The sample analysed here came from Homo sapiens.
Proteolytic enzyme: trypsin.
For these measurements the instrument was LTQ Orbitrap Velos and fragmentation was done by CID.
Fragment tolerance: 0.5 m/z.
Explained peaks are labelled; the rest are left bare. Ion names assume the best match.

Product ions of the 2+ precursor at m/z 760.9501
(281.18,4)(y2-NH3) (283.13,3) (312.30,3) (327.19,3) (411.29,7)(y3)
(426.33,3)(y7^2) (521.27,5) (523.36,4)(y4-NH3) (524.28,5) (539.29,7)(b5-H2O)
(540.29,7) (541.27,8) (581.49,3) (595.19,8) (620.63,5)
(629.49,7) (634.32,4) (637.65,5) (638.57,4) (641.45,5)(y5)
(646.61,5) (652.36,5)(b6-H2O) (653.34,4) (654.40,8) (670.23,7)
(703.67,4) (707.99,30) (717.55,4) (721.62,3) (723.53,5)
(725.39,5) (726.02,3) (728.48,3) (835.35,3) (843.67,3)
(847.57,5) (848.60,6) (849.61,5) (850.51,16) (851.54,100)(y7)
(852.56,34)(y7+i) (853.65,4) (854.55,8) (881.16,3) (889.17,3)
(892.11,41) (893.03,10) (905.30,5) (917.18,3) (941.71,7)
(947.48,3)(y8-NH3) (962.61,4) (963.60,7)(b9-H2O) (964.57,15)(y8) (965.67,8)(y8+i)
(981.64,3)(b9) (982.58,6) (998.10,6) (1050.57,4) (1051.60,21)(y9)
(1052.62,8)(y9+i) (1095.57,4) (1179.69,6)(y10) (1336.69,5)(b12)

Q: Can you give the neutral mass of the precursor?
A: Using (m/z − 1.00728) × 2, the mass is 1519.886 Da.

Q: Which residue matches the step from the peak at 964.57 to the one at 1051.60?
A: The spacing of 87.03 matches serine (S), whose residue mass is 87.03.

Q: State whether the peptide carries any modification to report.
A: Yes. Modification list: a heavy SILAC label on R13.

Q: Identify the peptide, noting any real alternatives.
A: EVLQSLPLTEIIR(+10) (99%)

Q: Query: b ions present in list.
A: b9 and b12.

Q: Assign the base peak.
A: m/z 851.54 is assigned as y7, that is, the last 7 residues (PLTEIIR), charge 1+.

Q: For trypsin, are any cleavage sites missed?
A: No.

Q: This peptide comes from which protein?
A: Signal transducer and activator of transcription 2 (STAT2, P52630), residues 634 to 646.